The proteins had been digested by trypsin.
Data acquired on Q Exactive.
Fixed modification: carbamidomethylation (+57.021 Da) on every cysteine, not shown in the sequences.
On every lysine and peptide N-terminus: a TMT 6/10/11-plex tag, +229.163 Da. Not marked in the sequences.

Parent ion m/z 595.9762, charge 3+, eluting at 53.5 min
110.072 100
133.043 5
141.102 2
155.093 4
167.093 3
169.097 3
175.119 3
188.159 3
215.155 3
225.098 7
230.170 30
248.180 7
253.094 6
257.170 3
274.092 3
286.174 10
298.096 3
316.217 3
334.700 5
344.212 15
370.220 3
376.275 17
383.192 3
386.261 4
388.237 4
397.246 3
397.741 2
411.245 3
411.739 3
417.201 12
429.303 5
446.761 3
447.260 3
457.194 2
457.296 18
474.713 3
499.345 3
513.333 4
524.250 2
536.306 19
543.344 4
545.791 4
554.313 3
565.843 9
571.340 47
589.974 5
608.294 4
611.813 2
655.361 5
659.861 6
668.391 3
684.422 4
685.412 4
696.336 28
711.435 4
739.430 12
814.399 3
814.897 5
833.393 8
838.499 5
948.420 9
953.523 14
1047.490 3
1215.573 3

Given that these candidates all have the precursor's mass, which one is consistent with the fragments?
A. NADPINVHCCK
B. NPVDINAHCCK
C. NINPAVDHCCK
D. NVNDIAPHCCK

Candidate C, NINPAVDHCCK.

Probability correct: 99%
Fragment ions: {"y(1) +K": 376.275, "y(2) +C": 536.306, "y(3) +C": 696.336, "y(4) +H": 833.393, "y(4)^2+": 417.201, "y(5) +D": 948.420, "y(5)^2+": 474.713, "y(6) +V": 1047.490, "y(6)^2+": 524.250, "y(8) +PA": 1215.573, "y(8)^2+": 608.294, "b(1) +N": 344.212, "b(2) +I": 457.296, "b(3) +N": 571.340, "b(4) +P": 668.391, "b(5) +A": 739.430, "b(6) +V": 838.499, "b(7) +D": 953.523, "b(8)^2+ +H": 545.791, "b(3)-17": 554.313, "a(1)": 316.217, "a(2)": 429.303, "a(3)": 543.344, "a(5)": 711.435, "parent-18^3+": 589.974, "int. PA-28": 141.102, "int. PA": 169.097, "int. DH-28": 225.098, "int. DH": 253.094, "int. HC": 298.096, "int. PAVD": 383.192, "imm(H)": 110.072, "imm(C(cam))": 133.043, "intact tag": 230.170}